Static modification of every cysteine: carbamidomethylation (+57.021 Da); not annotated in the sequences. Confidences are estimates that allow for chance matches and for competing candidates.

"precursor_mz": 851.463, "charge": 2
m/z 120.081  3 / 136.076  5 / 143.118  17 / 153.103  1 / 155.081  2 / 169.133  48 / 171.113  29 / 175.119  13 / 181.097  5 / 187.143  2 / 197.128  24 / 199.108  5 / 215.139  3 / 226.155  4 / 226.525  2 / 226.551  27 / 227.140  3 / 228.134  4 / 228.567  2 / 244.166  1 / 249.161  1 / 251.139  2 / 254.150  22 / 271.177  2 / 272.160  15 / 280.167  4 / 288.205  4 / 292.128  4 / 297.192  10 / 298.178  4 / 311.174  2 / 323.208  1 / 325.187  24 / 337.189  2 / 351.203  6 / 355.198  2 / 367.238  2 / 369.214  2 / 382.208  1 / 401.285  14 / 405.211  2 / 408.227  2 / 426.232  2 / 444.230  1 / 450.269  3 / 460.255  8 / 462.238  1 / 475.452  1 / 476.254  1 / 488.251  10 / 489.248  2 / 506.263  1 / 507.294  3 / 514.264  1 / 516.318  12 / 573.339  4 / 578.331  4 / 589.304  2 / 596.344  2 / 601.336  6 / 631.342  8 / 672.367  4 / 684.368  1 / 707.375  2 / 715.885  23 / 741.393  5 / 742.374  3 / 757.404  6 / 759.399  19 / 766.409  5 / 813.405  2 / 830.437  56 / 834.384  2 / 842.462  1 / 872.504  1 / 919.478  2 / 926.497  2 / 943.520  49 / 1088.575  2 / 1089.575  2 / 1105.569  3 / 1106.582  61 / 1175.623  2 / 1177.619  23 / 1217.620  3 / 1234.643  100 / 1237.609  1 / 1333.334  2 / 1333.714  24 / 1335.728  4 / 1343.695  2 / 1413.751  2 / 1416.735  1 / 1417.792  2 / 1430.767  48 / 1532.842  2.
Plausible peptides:
1) GLTPVGAYLAQDDIIR, probability 0.99
Elemental formula: C76H124N20O24; Theoretical neutral mass: 1700.9097 Da; Bond coverage: 14 of 15; Measured neutral mass: 1700.911 Da; Residues whose order the peaks leave open: G1-L2
What each peak is:
1234.643  y11
1106.582  y9
830.437  y7
943.520  b10
1430.767  y13
169.133  internal PV-CO
171.113  b2
197.128  internal PV
1333.714  y12
325.187  internal PVGA
715.885  y13++
1177.619  y10
254.150  b3-H2O
759.399  b8
143.118  a2
272.160  b3
401.285  y3
175.119  y1
516.318  y4
488.251  internal PVGAY
631.342  y5
757.404  y14-H2O++
601.336  internal PVGAYL
351.203  b4-H2O
741.393  b8-H2O
181.097  internal TP-H2O
199.108  internal TP
766.409  y14++
136.076  immonium Y
288.205  y2
298.178  internal TPV
578.331  b7-H2O
280.167  internal TPV-H2O
292.128  internal GAY
228.134  internal VGA
450.269  b5-H2O
507.294  b6-H2O
742.374  y6-NH3
1217.620  y11-NH3
215.139  internal LT
271.177  y2-NH3
1089.575  y9-NH3
707.375  y13-NH3++
405.211  internal GAYL
813.405  y7-NH3
926.497  y8-NH3
355.198  internal TPVG
369.214  b4
589.304  y10++
1088.575  y9-H2O
1413.751  y13-NH3
596.344  b7
187.143  internal LT-CO
244.166  a3
842.462  parent-H2O++
153.103  b2-H2O

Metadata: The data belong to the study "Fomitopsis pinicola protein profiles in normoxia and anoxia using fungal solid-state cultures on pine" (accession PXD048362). The origin of the sample is Fomitopsis pinicola. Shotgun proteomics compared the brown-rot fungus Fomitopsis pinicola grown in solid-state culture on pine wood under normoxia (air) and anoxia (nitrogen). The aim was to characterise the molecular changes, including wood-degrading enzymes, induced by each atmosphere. Cleavage enzyme: trypsin. The spectra were recorded on Orbitrap Exploris 480.